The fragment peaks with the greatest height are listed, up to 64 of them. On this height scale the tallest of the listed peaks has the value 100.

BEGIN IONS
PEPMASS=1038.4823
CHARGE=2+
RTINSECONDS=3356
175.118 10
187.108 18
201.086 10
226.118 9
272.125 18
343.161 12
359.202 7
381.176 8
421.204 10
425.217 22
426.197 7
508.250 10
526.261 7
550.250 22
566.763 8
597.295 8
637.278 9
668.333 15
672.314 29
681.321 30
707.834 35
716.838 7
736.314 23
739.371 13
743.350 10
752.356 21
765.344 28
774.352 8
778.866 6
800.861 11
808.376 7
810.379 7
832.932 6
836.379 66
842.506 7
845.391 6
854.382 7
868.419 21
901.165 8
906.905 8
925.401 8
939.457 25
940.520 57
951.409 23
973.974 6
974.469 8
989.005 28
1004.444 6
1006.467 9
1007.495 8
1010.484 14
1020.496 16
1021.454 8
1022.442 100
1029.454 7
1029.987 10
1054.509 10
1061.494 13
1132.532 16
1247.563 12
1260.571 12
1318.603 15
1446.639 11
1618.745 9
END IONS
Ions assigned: 187.108 is y2; 272.125 is internal AAE; 343.161 is internal AAAE; 381.176 is b4; 425.217 is internal QAPQ; 526.261 is internal PQAQT; 550.250 is internal PPPEE; 597.295 is internal PQAQTA; 736.314 is b7; 939.457 is y10-H2O; 951.409 is b9; 1004.444 is b10-H2O; 1022.442 is b10; 1029.454 is parent-H2O(2+); 1054.509 is y11; 1247.563 is b12; 1318.603 is b13; 1446.639 is b14; 1618.745 is b16
Best match: ADPPPEESQAPQAQTAAAEAP - 90%
Calculated mass: 2074.9443 Da
Error: +2.7 ppm
Source protein: Protein Wiz (WIZ, O95785)
Position in protein: 1631-1651
Residues the ladder does not order: A1-P4, P5-E7, S8-Q9, P11-Q12, T15-A16, A17-E19, A20-P21

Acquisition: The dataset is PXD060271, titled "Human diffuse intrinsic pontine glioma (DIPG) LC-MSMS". Sample: Homo sapiens. Whole cell lysates pulled down with anti-Flag affinity gel; eluates run on SDS-PAGE, Coomassie-stained, all bands excised and in-gel digested; LC-MS/MS on Q Exactive HF; proteins searched against human UniProt at 1% FDR. The enzyme used for digestion was trypsin. Fragmentation: HCD; instrument: Q Exactive HF.